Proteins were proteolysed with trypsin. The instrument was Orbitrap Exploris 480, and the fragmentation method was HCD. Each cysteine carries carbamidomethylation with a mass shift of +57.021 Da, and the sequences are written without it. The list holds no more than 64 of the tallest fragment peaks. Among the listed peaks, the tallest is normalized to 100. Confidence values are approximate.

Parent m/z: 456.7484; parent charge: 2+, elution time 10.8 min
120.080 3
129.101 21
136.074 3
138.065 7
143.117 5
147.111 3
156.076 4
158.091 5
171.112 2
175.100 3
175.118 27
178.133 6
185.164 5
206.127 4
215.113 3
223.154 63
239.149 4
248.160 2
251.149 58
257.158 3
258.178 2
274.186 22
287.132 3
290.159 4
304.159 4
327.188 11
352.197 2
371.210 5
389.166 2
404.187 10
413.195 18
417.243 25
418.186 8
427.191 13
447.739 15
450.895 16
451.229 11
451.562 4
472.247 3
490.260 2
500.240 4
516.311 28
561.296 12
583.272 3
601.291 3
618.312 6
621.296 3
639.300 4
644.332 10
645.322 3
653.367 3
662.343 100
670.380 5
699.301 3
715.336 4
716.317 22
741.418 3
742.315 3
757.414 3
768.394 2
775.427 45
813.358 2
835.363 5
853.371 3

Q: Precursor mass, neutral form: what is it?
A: Computed: 911.482 Da. Method: (m/z − 1.00728) × 2.

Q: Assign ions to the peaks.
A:
y1: 175.12
y2: 274.19
y4: 490.26
y5: 561.30
y6: 662.34
y7: 775.43
b2: 251.15
b3: 352.20
b6: 639.30
y1-NH3: 158.09
y2-NH3: 257.16
y4-H2O: 472.25
y6-H2O: 644.33
y6-NH3: 645.32
y7-H2O: 757.41
b6-H2O: 621.30
a2: 223.15
precursor-H2O²⁺: 447.74
internal-TASE: 389.17

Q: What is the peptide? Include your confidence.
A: HLTASEVR
Reliability: near certain, 99%